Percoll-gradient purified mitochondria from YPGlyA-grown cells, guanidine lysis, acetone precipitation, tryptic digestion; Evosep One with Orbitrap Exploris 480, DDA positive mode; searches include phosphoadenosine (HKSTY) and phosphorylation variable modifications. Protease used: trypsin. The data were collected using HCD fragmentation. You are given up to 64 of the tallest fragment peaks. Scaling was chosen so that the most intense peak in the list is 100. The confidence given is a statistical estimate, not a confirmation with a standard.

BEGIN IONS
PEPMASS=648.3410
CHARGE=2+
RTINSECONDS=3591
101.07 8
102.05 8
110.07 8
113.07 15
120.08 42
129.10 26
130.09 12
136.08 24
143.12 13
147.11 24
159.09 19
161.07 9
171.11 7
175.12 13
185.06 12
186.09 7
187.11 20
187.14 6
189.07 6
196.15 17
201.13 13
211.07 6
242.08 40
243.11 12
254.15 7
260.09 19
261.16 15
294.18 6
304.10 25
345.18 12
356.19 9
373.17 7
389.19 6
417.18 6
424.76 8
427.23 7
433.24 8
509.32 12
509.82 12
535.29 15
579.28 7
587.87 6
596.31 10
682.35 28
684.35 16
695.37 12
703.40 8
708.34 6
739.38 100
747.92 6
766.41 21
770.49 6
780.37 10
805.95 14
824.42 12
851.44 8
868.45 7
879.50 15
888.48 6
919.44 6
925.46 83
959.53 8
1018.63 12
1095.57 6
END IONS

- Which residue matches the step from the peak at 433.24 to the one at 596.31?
  The difference is 163.07, which corresponds to tyrosine (Y), residue mass 163.06.

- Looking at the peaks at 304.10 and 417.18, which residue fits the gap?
  The peaks are 113.08 apart, matching leucine or isoleucine (L/I) with residue mass 113.08.

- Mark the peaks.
  - 147.11: y1+
- 433.24: y4+
- 596.31: y5+
- 695.37: y6+
- 766.41: y7+
- 879.50: y8+
- 189.07: b2+
- 304.10: b3+
- 417.18: b4+
- 129.10: y1-H2O+
- 130.09: y1-NH3+
- 579.28: y5-NH3+
- 682.35: b7-H2O+
- 161.07: a2+
- 389.19: a4+
- 101.07: Q immonium
- 136.08: Y immonium

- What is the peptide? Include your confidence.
  GMDILAVYQASK, 0.99

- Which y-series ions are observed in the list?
  y1, y4, y5, y6, y7 and y8.

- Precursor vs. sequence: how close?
  m/z (calc) = 648.3368; error = +6.4 ppm.